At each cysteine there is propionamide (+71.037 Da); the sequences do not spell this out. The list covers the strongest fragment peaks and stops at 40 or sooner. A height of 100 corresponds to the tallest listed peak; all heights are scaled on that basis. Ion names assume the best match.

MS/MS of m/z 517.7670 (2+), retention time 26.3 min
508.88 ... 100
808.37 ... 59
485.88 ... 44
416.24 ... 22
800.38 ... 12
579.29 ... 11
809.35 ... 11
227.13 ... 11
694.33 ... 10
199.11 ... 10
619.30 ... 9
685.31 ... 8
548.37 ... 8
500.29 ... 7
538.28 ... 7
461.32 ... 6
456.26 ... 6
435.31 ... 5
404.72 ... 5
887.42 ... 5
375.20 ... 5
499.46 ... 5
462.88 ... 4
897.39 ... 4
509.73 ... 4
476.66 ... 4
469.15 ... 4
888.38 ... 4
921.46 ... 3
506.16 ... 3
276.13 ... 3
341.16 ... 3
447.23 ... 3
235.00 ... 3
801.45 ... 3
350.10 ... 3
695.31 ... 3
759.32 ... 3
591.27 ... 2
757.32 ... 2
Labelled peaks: 416.24: y4 | 579.29: y5 +Y | 694.33: y6 +D | 808.37: y7 +N | 404.72: y7^2+ | 921.46: y8 +L | 461.32: y8^2+ | 227.13: b2 +IL | 341.16: b3 +N | 456.26: b4 +D | 619.30: b5 +Y | 199.11: a2 | 508.88: precursor-H2O^2+ | 695.31: y6 isotope | 809.35: y7 isotope
Putative peptide: ILNDYPGSR
Confidence: 0.99
Other candidates: -
Modified residues: none | Molecular formula: C45H71N13O15 | Calculated mass: 1033.5193 Da | Error: +0.2 ppm | Matched intensity: 64% | Cleavages seen: 5 of 8 | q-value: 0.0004 | Stretches of unproven order: P6-R9

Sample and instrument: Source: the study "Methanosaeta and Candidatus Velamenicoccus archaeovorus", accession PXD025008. Experimental condition: run type: fraction series; organism: Methanosaeta and Candidatus Velamenicoccus archaeovorus (enrichment culture); material: cells; medium: methanogenic medium with limonene as carbon source; extract: 10 000 S pellet (10kS cells); fraction: gel slice 02. Enzymatic digestion was performed using trypsin. Run on LTQ Orbitrap Velos, fragmented with CID. The fragment scans are low resolution (about ±0.5 m/z).